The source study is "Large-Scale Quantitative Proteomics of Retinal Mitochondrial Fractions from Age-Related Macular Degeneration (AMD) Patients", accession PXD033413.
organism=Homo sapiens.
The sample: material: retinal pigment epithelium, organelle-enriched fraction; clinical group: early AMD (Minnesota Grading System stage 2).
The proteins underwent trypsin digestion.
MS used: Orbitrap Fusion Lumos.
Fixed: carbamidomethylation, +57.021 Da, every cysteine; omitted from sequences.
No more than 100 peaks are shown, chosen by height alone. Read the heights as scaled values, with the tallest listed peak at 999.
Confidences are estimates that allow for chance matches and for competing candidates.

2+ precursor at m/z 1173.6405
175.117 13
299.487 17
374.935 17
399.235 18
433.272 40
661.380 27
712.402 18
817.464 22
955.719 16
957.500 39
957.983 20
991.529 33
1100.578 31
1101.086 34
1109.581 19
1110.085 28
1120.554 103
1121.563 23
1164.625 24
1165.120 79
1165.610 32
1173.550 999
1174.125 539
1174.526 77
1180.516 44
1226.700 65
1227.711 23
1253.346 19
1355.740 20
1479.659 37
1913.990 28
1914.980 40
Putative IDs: {"RLEAELAAHEPAIQGVLDTGKK": 0.90}
Molecular formula: C102H172N30O33; Calculated monoisotopic mass: 2345.2703 Da; Error: -1.6 ppm; Cleavages seen: 7 of 21; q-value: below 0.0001; Protein match: Spectrin alpha chain, non-erythrocytic 1 (SPTAN1, Q13813); Protein positions: 1808-1829; Taxon: Homo sapiens; Order taken from the database: R1-E3, A4-H9, P11-Q14, G15-V16, L17-D18, T19-K21
Peak annotations: y4 at 433.27, y6 at 661.38, y8 at 817.46, y12 at 1226.70, y13 at 1355.74, b3 at 399.24, b9 at 991.53, b10 at 1120.55, b18 at 1913.99, b18++ at 957.50, b21++ at 1100.58, parent-H2O++ at 1164.63, parent-NH3++ at 1165.12, b21++ iso1 at 1101.09, b10 iso1 at 1121.56, y12 iso1 at 1227.71, b18 iso1 at 1914.98